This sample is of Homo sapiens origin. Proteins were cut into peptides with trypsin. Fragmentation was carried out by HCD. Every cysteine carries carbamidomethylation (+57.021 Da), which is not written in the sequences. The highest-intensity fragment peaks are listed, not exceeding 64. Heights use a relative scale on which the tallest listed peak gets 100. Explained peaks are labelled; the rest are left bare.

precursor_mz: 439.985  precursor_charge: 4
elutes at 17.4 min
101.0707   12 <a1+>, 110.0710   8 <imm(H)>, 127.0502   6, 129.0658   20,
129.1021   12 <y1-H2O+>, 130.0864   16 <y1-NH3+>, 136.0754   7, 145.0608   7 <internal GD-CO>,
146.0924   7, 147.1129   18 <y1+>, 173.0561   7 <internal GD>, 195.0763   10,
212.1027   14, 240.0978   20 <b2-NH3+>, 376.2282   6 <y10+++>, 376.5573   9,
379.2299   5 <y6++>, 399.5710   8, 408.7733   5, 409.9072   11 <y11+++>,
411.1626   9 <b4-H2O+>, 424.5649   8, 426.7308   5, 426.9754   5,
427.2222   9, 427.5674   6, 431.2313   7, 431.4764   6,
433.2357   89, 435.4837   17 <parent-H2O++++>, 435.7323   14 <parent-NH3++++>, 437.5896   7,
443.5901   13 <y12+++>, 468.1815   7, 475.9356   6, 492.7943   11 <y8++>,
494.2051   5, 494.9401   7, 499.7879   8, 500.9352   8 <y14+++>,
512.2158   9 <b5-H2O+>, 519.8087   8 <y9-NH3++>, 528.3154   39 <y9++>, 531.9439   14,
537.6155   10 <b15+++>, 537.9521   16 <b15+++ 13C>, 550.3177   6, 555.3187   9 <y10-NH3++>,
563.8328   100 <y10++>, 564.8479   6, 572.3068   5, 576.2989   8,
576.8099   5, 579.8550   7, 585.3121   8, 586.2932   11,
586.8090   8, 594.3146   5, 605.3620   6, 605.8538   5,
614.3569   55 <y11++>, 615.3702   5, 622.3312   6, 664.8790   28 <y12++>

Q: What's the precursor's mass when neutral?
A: 1755.911 Da [(m/z − 1.00728) × 4].

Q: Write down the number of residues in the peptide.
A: Peptide length = 16 residues.

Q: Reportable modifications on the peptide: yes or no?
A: No, none.

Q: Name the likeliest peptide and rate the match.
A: QQGDTTAAARHFRVAK
ID confidence: 99%

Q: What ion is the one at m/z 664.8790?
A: m/z 664.8790 is y12++: the last 12 residues (TTAAARHFRVAK), charge 2+.

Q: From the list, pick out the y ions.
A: y1, y6, y8, y9, y10, y11, y12 and y14.

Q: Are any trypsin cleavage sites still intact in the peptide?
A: 2 missed: after R10 and R13.